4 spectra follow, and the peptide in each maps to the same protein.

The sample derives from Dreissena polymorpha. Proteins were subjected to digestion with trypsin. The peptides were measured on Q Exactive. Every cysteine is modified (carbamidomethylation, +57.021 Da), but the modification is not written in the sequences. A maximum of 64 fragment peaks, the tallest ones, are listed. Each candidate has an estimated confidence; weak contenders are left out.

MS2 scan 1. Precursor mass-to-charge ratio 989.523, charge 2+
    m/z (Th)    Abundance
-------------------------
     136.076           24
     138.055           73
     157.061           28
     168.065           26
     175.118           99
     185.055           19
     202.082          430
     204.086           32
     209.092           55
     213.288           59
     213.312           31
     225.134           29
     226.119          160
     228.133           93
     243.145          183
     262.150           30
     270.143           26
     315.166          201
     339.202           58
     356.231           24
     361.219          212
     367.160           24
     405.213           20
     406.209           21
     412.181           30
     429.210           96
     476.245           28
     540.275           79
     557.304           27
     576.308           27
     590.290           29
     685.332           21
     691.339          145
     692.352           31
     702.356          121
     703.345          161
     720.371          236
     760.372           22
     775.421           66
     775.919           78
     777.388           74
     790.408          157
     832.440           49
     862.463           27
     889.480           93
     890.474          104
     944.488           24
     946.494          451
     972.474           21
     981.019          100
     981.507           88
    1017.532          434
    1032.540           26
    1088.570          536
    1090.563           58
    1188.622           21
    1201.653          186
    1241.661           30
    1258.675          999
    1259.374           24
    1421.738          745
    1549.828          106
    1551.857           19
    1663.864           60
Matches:
1. SNLNKYGLAAGVVTNDVSR (prob. 0.99)
Annotation:
- 175.118: y_1
- 262.150: y_2
- 361.219: y_3
- 476.245: y_4
- 590.290: y_5
- 691.339: y_6
- 790.408: y_7
- 889.480: y_8
- 946.494: y_9
- 1017.532: y_10
- 1088.570: y_11
- 1201.653: y_12
- 1258.675: y_13
- 1421.738: y_14
- 1549.828: y_15
- 775.421: y_15 2+
- 1663.864: y_16
- 832.440: y_16 2+
- 202.082: b_2
- 315.166: b_3
- 429.210: b_4
- 557.304: b_5
- 720.371: b_6
- 777.388: b_7
- 890.474: b_8
- 1032.540: b_10
- 1188.622: b_12
- 1241.661: y_13-NH3
- 185.055: b_2-NH3
- 412.181: b_4-NH3
- 540.275: b_5-NH3
- 702.356: b_6-H2O
- 703.345: b_6-NH3
- 760.372: b_7-NH3
- 944.488: b_9-NH3
- 981.019: precursor-NH3 2+
- 228.133: internal NL
- 243.145: internal NK
- 356.231: internal LNK
- 405.213: internal YGLA
- 406.209: internal NKY
- 136.076: imm. Y
- 775.919: y_15 2+ isotope

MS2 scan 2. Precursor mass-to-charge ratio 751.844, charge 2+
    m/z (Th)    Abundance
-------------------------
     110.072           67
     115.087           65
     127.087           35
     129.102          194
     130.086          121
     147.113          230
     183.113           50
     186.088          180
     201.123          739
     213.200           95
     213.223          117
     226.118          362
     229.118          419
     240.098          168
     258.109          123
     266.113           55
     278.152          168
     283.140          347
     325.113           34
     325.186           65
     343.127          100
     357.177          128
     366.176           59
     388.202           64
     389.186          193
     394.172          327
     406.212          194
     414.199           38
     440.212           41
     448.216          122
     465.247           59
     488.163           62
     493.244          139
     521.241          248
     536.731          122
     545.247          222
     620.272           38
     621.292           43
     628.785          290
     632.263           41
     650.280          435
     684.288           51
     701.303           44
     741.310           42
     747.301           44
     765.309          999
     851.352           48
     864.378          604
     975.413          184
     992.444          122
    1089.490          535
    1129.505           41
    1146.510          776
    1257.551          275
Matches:
1. VEQGPQVDEDQMK (prob. 0.99)
Annotation:
- 147.113: y_1
- 278.152: y_2
- 406.212: y_3
- 521.241: y_4
- 650.280: y_5
- 765.309: y_6
- 864.378: y_7
- 992.444: y_8
- 1089.490: y_9
- 545.247: y_9 2+
- 1146.510: y_10
- 229.118: b_2
- 357.177: b_3
- 414.199: b_4
- 129.102: y_1-H2O
- 130.086: y_1-NH3
- 388.202: y_3-H2O
- 389.186: y_3-NH3
- 747.301: y_6-H2O
- 975.413: y_8-NH3
- 536.731: y_9-NH3 2+
- 1257.551: y_11-NH3
- 628.785: y_11-H2O 2+
- 493.244: b_5-H2O
- 201.123: a_2
- 186.088: internal QG
- 226.118: internal PQ
- 240.098: internal EQ-H2O
- 258.109: internal EQ
- 283.140: internal QGP
- 325.186: internal PQV
- 440.212: internal PQVD
- 488.163: internal DEDQ
- 684.288: internal PQVDED

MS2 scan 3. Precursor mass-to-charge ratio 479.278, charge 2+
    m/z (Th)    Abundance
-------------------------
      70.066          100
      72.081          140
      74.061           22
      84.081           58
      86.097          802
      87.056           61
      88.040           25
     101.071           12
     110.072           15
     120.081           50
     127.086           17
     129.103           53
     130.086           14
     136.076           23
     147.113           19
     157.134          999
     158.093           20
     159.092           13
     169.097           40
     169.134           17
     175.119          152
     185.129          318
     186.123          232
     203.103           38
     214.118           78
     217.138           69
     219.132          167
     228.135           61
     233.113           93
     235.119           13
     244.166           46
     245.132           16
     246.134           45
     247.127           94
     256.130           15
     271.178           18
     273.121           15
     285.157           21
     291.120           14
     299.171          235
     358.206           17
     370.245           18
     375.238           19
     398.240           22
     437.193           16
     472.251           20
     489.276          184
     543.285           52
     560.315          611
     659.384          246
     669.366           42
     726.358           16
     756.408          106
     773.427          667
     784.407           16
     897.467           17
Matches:
1. AINVANSLR (prob. 0.99)
Annotation:
- 175.119: y_1
- 375.238: y_3
- 489.276: y_4
- 560.315: y_5
- 659.384: y_6
- 773.427: y_7
- 185.129: b_2
- 299.171: b_3
- 398.240: b_4
- 158.093: y_1-NH3
- 358.206: y_3-NH3
- 472.251: y_4-NH3
- 543.285: y_5-NH3
- 756.408: y_7-NH3
- 157.134: a_2
- 271.178: a_3
- 370.245: a_4
- 186.123: internal NV-CO
- 214.118: internal NV
- 228.135: internal IN
- 273.121: internal ANS
- 285.157: internal NVA
- 72.081: imm. V
- 86.097: imm. L/I
- 87.056: imm. N

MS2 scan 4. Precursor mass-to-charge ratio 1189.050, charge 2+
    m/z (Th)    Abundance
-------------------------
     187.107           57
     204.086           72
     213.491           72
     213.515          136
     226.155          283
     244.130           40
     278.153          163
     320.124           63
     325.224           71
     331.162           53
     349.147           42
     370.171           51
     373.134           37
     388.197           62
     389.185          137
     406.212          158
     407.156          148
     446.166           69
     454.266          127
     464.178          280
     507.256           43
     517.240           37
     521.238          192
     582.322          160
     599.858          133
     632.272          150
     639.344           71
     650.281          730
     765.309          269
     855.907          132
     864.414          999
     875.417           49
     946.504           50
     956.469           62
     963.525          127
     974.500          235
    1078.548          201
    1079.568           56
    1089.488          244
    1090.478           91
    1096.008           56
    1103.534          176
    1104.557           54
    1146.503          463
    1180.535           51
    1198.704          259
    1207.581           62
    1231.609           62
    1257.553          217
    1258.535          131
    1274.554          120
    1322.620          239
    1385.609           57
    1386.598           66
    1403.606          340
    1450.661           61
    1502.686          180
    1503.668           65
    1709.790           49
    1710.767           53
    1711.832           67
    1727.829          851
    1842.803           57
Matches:
1. SVGSGFDPKVEQGPQVDEDQMK (prob. 0.99)
Annotation:
- 278.153: y_2
- 406.212: y_3
- 521.238: y_4
- 765.309: y_6
- 1089.488: y_9
- 1146.503: y_10
- 1274.554: y_11
- 1403.606: y_12
- 1502.686: y_13
- 1096.008: y_20 2+
- 187.107: b_2
- 244.130: b_3
- 331.162: b_4
- 650.281: b_7
- 875.417: b_9
- 974.500: b_10
- 1103.534: b_11
- 1231.609: b_12
- 1727.829: b_17
- 864.414: b_17 2+
- 389.185: y_3-NH3
- 1257.553: y_11-NH3
- 1385.609: y_12-H2O
- 1386.598: y_12-NH3
- 370.171: b_5-H2O
- 517.240: b_6-H2O
- 632.272: b_7-H2O
- 956.469: b_10-H2O
- 1709.790: b_17-H2O
- 1710.767: b_17-NH3
- 855.907: b_17-NH3 2+
- 946.504: a_10
- 1180.535: precursor-NH3 2+
- 226.155: internal PK
- 320.124: internal GFD
- 325.224: internal PKV
- 373.134: internal EDQ
- 407.156: internal SGFD
- 454.266: internal PKVE
- 582.322: internal PKVEQ
- 639.344: internal PKVEQG

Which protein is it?
aldehyde dehydrogenase (NAD(+)) (DPMN_103504, A0A9D4HA63).

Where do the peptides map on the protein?
SVGSGFDPKVEQGPQVDEDQMK (350-371), VEQGPQVDEDQMK (359-371), SNLNKYGLAAGVVTNDVSR (440-458), AINVANSLR (459-467).

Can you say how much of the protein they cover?
50 out of 520 residues (10%).